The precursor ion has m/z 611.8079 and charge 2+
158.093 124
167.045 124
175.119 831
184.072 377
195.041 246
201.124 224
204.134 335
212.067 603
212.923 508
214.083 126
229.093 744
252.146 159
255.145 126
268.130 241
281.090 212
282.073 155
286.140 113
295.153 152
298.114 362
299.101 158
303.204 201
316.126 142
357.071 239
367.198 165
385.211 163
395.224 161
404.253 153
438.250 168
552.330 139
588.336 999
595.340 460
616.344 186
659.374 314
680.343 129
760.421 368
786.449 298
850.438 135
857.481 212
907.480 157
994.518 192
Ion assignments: 204.13 y(2) | 303.20 y(3) | 404.25 y(4) | 588.34 y(6) | 659.37 y(7) | 760.42 y(8) | 907.48 y(9) | 994.52 y(10) | 229.09 b(2) | 316.13 b(3) | 212.07 b(2)-NH3 | 298.11 b(3)-H2O | 299.10 b(3)-NH3 | 201.12 internal-TV | 268.13 internal-PST-H2O | 286.14 internal-PST | 385.21 internal-PSTV
Best match: NNSFTAPSTVGK, probability 0.99
Mods: none | Formula: C52H83N15O19 | Calculated monoisotopic mass: 1221.5990 Da | Precursor mass error: +1.9 ppm | Bonds covered: 8 of 11 | Protein: Poly(A)-specific ribonuclease PARN (PARN, O95453) | Location: 555-566 | Organism: Homo sapiens | Precursor neutral mass: 1221.601 Da | Order not shown by the fragments: P7-S8, G11-K12

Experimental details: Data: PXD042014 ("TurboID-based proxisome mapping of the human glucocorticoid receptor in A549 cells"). Derived from Homo sapiens. The sample: strain: A549; material: cells; extract: streptavidin pull-down of biotinylated proteins. Cleaved with trypsin. Spectra from Q Exactive HF, fragmentation method HCD.